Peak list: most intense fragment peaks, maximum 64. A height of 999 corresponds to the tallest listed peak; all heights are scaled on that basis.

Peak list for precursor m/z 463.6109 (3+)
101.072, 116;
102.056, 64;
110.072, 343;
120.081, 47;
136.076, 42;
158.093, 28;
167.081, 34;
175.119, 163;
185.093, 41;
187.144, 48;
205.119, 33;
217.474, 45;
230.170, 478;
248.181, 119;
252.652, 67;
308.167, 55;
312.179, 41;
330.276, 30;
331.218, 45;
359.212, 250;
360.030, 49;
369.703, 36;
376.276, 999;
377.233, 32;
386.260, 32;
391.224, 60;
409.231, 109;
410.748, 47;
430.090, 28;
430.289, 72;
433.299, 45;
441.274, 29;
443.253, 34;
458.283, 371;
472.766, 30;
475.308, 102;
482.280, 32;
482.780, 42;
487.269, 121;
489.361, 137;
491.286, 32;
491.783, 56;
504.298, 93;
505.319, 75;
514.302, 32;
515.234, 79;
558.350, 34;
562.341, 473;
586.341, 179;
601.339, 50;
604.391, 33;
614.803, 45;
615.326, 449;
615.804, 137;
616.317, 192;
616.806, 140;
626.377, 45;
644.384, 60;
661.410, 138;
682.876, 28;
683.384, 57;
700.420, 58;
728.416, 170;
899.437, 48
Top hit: [TMT6plex]-EQQLVGEK[TMT6plex]
P(correct): 99%
Other contenders: -
PTMs: a TMT 6/10/11-plex tag on the N-terminus and a TMT 6/10/11-plex tag on K8 | Share of listed intensity explained: 49% | Cleavages seen: 7 of 7 | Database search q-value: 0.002 | Observed mass: 1387.811 Da | Stretches of unproven order: none
Assignments: 101.072: imm. Q | 102.056: imm. E | 230.170: intact tag | 331.218: a(1) | 359.212: b(1) | 376.276: y(1) | 487.269: b(2) | 505.319: y(2) | 562.341: y(3) | 615.326: b(3) | 644.384: y(4)-17 | 661.410: y(4) | 700.420: a(4) | 728.416: b(4)

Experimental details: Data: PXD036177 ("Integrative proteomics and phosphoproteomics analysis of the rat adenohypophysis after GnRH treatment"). Species sampled: Rattus norvegicus. Recorded for this sample: material: adenohypophysis; multiplexed conditions: negative control and GnRH (gonadorelin) treated. Protein cleavage by trypsin. Recorded with HCD fragmentation (instrument: Q Exactive HF).